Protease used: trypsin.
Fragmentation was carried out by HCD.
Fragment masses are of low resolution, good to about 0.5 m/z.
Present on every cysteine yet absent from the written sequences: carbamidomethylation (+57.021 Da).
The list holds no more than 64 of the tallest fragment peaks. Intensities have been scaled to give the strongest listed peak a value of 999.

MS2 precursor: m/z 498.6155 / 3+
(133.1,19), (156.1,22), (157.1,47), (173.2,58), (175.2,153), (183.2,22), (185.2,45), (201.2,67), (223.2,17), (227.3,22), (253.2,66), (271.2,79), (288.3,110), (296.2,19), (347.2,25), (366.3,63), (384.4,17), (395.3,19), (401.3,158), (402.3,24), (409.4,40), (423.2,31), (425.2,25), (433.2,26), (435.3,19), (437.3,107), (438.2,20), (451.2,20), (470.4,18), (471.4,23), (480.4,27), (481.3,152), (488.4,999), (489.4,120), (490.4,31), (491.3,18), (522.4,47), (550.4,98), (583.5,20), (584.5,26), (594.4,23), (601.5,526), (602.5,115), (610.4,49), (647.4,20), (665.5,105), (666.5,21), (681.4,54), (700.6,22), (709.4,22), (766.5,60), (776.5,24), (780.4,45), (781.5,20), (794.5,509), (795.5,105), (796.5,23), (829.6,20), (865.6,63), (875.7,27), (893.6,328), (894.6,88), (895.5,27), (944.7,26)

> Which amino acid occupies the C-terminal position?
Arginine, written R.

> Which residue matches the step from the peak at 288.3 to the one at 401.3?
Observed 113.0, residue mass 113.1, matched to leucine or isoleucine (L/I).

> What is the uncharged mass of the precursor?
A neutral mass of 1492.825 Da follows from (m/z − 1.00728) × 3.

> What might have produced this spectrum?
ALDHIDEVISLIR, probability 0.99

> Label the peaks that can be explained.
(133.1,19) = ?, (156.1,22) = ?, (157.1,47) = ?, (173.2,58) = ?, (175.2,153) = y1, (183.2,22) = ?, (185.2,45) = b2, (201.2,67) = y3++, (223.2,17) = ?, (227.3,22) = ?, (253.2,66) = ?, (271.2,79) = ?, (288.3,110) = y2, (296.2,19) = ?, (347.2,25) = ?, (366.3,63) = ?, (384.4,17) = ?, (395.3,19) = ?, (401.3,158) = y3, (402.3,24) = y3 iso1, (409.4,40) = a4, (423.2,31) = ?, (425.2,25) = ?, (433.2,26) = ?, (435.3,19) = ?, (437.3,107) = b4, (438.2,20) = b4 iso1, (451.2,20) = ?, (470.4,18) = ?, (471.4,23) = ?, (480.4,27) = ?, (481.3,152) = ?, (488.4,999) = y4, (489.4,120) = y4 iso1, (490.4,31) = ?, (491.3,18) = ?, (522.4,47) = a5, (550.4,98) = b5, (583.5,20) = ?, (584.5,26) = y5-NH3, (594.4,23) = ?, (601.5,526) = y5, (602.5,115) = y5 iso1, (610.4,49) = ?, (647.4,20) = ?, (665.5,105) = b6, (666.5,21) = b6 iso1, (681.4,54) = ?, (700.6,22) = y6, (709.4,22) = ?, (766.5,60) = ?, (776.5,24) = ?, (780.4,45) = ?, (781.5,20) = ?, (794.5,509) = b7, (795.5,105) = b7 iso1, (796.5,23) = ?, (829.6,20) = y7, (865.6,63) = ?, (875.7,27) = ?, (893.6,328) = b8, (894.6,88) = b8 iso1, (895.5,27) = ?, (944.7,26) = y8

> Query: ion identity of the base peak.
m/z 488.4 represents y4, namely the last 4 residues (SLIR), charge 1+.